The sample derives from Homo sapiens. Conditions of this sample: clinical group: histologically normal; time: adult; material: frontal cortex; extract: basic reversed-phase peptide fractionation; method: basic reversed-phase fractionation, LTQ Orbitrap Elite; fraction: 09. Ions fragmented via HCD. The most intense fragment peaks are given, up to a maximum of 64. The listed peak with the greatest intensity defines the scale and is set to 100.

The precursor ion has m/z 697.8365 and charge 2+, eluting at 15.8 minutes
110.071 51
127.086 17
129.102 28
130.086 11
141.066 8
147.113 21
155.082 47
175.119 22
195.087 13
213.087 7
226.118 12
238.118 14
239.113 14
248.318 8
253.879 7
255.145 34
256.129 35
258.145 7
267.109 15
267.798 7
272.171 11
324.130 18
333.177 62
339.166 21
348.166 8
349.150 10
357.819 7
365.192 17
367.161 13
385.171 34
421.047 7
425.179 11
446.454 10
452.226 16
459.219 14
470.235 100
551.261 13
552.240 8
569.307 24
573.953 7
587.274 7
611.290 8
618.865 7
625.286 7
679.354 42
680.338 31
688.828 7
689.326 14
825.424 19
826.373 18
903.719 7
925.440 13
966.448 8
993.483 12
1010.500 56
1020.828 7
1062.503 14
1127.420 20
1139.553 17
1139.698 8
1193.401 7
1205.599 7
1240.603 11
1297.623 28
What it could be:
1) PGTEGQQQVHGEK (0.99)
PTMs: none; Molecular formula: C57H91N19O22; Precursor error: -0.1 ppm; Explained intensity: 71%; Bond coverage: 9 of 12; Protein: Protein lifeguard 2 (FAIM2, Q9BWQ8); Protein positions: 13-25; Protein's organism: Homo sapiens; Neutral mass: 1393.658 Da
Interpreted peaks: y1 = 147.11; y3 = 333.18; y4 = 470.24; y5 = 569.31; y7 = 825.42; y9 = 1010.50; y10 = 1139.55; y11 = 1240.60; y12 = 1297.62; b2 = 155.08; b3 = 256.13; b4 = 385.17; b8 = 826.37; b9 = 925.44; b10 = 1062.50; y1-H2O = 129.10; y1-NH3 = 130.09; y2-H2O = 258.15; y4-H2O = 452.23; y6-H2O = 679.35; y6-NH3 = 680.34; y9-NH3 = 993.48; b3-H2O = 238.12; b4-H2O = 367.16; b6-H2O = 552.24; b11-H2O(2+) = 551.26; a2 = 127.09; prec-H2O(2+) = 688.83; prec-NH3(2+) = 689.33; HG internal = 195.09; HGE internal = 324.13; QVH internal = 365.19; imm H = 110.07